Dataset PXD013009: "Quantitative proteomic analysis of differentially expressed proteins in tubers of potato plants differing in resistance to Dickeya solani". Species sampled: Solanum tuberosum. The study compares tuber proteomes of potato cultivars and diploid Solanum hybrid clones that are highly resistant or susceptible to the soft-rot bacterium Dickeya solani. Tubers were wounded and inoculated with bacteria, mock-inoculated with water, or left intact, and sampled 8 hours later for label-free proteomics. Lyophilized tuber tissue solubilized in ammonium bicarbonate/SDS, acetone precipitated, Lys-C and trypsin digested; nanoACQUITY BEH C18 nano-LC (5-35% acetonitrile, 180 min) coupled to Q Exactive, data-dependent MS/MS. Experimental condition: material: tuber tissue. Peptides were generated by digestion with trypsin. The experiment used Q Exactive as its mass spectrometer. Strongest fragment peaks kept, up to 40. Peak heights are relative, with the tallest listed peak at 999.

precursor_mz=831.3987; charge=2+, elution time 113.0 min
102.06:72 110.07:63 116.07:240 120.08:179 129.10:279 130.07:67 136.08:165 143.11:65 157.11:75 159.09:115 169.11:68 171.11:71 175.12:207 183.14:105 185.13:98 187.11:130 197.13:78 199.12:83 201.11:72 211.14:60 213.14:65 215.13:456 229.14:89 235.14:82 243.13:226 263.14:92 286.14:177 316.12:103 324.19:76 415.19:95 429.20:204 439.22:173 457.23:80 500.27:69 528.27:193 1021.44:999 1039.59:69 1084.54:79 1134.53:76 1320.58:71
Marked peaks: 175.12 (y1), 1021.44 (y9), 1134.53 (y10), 243.13 (b2), 457.23 (b4), 528.27 (b5), 324.19 (b3-H2O), 439.22 (b4-H2O), 102.06 (a1), 500.27 (a5), 286.14 (VDA internal)
Leading candidate: EIVDAIPISEVC(mmts)GDR - high
Elemental formula: C69H116N18O25S2
Theoretical neutral mass: 1660.7800 Da
Explained intensity: 41%
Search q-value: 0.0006
Precursor neutral mass: 1660.783 Da
Stretches of unproven order: E1-I2, V3-D4, P7-D14